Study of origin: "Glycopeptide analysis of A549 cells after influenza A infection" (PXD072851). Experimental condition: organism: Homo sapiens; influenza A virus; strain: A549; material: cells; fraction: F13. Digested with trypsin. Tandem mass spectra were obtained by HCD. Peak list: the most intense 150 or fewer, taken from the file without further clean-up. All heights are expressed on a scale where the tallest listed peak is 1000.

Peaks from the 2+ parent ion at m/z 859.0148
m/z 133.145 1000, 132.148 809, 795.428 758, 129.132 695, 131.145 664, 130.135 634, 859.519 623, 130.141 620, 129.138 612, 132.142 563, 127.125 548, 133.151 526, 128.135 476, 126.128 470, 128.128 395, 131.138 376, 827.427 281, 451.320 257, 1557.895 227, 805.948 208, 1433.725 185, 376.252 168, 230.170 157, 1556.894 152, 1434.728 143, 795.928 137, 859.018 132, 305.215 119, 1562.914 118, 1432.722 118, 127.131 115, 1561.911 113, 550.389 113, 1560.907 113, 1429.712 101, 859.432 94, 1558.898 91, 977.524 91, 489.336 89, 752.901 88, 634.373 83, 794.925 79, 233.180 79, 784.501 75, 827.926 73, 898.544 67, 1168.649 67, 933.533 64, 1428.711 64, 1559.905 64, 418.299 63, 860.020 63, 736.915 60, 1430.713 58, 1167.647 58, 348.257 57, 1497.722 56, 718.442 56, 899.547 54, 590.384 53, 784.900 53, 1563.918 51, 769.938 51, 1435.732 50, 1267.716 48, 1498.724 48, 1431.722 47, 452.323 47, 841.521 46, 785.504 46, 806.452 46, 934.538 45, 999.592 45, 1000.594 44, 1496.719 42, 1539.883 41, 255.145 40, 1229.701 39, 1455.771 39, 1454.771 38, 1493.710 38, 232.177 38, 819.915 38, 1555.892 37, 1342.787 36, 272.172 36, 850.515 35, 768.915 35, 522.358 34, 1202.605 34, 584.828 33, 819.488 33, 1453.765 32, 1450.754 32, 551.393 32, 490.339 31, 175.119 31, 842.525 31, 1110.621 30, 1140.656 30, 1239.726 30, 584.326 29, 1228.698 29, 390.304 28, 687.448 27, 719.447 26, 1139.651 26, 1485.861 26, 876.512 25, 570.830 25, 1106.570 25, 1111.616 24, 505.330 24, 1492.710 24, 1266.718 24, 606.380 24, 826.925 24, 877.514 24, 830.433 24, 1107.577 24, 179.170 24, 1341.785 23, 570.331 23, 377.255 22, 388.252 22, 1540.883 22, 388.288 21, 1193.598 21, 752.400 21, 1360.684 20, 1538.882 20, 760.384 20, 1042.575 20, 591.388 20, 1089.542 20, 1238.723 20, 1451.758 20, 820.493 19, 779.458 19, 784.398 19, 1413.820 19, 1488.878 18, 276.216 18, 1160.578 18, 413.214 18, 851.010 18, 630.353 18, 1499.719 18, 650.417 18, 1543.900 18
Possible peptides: {"(tmtpro)-ALTQTGGPHVK(tmtpro)": "99%"}
Monoisotopic mass: 1716.0179 Da
Share of listed intensity explained: 63%
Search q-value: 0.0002
From protein: Filamin-A (FLNA, P21333)
Protein positions: 1284-1294
Organism: Homo sapiens
Order not shown by the fragments: none
Peak labels:
* 133.145 = tag reporter
* 132.148 = tag reporter
* 129.132 = tag reporter
* 131.145 = tag reporter
* 130.135 = tag reporter
* 130.141 = tag reporter
* 129.138 = tag reporter
* 132.142 = tag reporter
* 127.125 = tag reporter
* 133.151 = tag reporter
* 128.135 = tag reporter
* 126.128 = tag reporter
* 128.128 = tag reporter
* 131.138 = tag reporter
* 451.320 = y1+
* 376.252 = b1+
* 859.018 = p++
* 305.215 = cleaved tag
* 127.131 = tag reporter
* 550.389 = y2+
* 489.336 = b2+
* 784.501 = y4+
* 898.544 = y6+
* 1168.649 = b9+ isotope
* 933.533 = b7+
* 1167.647 = b9+
* 348.257 = a1+
* 718.442 = b4+
* 899.547 = y6+ isotope
* 590.384 = b3+
* 452.323 = y1+ isotope
* 841.521 = y5+
* 785.504 = y4+ isotope
* 934.538 = b7+ isotope
* 999.592 = y7+
* 1000.594 = y7+ isotope
* 1229.701 = y9+ isotope
* 1342.787 = y10+ isotope
* 584.828 = b9++ isotope
* 819.488 = b5+
* 551.393 = y2+ isotope
* 490.339 = b2+ isotope
* 842.525 = y5+ isotope
* 1110.621 = y8-NH3+
* 1140.656 = a9+ isotope
* 1239.726 = a10+ isotope
* 584.326 = b9++
* 1228.698 = y9+
* 687.448 = y3+
* 719.447 = b4+ isotope
* 1139.651 = a9+
* 876.512 = b6+
* 1111.616 = y8-NH3+ isotope
* 1266.718 = b10+
* 877.514 = b6+ isotope
* 1341.785 = y10+
* 377.255 = b1+ isotope
* 591.388 = b3+ isotope
* 1238.723 = a10+
* 820.493 = b5+ isotope